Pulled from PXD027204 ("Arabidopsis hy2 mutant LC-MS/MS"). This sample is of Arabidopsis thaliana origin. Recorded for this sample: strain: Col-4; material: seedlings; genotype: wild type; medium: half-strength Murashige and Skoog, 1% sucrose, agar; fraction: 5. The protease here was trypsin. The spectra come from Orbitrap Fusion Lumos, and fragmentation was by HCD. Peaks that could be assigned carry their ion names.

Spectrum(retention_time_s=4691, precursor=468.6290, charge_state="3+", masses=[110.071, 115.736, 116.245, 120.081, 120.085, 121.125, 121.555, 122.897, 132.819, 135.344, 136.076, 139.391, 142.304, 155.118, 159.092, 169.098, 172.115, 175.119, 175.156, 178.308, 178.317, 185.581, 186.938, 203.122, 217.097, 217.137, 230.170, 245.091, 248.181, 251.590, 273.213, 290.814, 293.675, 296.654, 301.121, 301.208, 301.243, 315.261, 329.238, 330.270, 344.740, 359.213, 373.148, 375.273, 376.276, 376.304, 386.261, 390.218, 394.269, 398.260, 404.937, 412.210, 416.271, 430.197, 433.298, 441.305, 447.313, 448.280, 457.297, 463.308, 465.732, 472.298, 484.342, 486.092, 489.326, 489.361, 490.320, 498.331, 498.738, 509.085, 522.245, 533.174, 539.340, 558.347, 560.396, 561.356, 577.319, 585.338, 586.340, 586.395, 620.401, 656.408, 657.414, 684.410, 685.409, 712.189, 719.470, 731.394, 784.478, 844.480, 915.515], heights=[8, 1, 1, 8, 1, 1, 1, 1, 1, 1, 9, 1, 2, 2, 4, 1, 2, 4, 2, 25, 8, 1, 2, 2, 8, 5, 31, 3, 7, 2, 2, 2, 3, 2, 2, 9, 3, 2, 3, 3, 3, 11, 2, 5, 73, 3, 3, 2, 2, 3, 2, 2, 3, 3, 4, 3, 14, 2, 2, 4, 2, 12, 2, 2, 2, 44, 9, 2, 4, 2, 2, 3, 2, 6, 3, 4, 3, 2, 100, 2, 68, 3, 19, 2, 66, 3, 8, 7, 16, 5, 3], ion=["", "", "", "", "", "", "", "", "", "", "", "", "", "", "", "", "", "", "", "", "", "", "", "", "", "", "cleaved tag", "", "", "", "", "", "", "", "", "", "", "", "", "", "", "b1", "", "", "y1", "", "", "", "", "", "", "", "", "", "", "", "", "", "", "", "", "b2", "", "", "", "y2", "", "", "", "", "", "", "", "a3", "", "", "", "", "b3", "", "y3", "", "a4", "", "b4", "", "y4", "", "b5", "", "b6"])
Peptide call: [TMT6plex]-ELNVVMIK[TMT6plex]
Probability: 99%
Other contenders: n/a
Calculated monoisotopic mass: 1402.8624 Da | Explained intensity: 62% | Bond coverage: 7 of 7